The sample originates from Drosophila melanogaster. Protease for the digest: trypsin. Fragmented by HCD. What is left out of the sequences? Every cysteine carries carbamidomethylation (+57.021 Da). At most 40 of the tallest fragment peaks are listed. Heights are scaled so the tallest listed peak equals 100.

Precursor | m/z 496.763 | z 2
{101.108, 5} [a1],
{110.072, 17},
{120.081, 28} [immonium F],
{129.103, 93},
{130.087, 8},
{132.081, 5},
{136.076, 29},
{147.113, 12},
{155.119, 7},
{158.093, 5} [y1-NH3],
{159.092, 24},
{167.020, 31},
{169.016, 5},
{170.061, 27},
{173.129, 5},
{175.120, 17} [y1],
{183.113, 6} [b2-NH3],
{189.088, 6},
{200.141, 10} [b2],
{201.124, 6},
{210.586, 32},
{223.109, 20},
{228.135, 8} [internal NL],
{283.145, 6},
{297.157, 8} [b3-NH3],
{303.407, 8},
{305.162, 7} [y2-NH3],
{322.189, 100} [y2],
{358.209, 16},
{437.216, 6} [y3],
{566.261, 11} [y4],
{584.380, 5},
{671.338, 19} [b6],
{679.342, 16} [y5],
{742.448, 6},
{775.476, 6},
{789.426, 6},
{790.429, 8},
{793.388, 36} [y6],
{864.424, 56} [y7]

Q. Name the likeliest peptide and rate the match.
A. KANLEDFR (confident, 99%)